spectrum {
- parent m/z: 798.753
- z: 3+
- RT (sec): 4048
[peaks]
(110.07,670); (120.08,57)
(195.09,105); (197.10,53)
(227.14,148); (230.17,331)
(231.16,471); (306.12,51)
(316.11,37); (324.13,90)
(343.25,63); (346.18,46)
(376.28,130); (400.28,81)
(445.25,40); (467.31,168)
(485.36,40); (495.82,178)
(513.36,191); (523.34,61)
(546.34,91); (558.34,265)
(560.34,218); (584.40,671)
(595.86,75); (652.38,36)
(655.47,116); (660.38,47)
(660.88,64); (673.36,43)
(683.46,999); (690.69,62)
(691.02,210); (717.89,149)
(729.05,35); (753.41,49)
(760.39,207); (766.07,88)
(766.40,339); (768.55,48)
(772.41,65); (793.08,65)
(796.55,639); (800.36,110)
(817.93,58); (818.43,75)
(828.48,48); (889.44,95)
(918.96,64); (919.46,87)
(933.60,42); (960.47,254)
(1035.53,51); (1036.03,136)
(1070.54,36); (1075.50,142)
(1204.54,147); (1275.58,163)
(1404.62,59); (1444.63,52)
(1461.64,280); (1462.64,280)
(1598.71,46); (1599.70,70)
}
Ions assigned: [(110.07, "imm(H)"), (195.09, "internal-HG"), (230.17, "tag ion"), (306.12, "internal-HGE-H2O"), (316.11, "internal-DAE"), (324.13, "internal-HGE"), (343.25, "b1"), (400.28, "b2"), (467.31, "b7(2+)"), (485.36, "a3"), (495.82, "b8(2+)"), (513.36, "b3"), (560.34, "b9(2+)"), (584.40, "b4"), (595.86, "b10(2+)"), (655.47, "a5"), (683.46, "b5"), (768.55, "a6"), (793.08, "precursor-NH3(3+)"), (796.55, "b6"), (933.60, "b7"), (1204.54, "y11"), (1275.58, "y12"), (1404.62, "y13"), (1461.64, "y14"), (1462.64, "y14 isotope"), (1598.71, "y15"), (1599.70, "y15 isotope")]
Best match: [TMT6plex]-LGIAVIHGEAQDAESDLVDGR
Reliability: 0.99
Alternatives: none found
Modified residues: a TMT 6/10/11-plex tag on the N-terminus
Formula: C99[13C]4H169N28[15N]O36
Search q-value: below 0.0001
Protein match: Phosphoribosyl pyrophosphate synthase-associated protein 2 (Prpsap2, Q8R574)
Species: Mus musculus
Neutral mass: 2393.237 Da
Order not shown by the fragments: Q11-R21

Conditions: The sample derives from Mus musculus. The sample: strain: C57BL/6J; material: quadriceps muscle; extract: TiO2 phosphopeptide enrichment (acetyl-lysine flow-through); sex: female; mixed groups: young, aged, aged + Corylin, pooled reference. Digested with trypsin. Analysis was carried out on Orbitrap Fusion Lumos.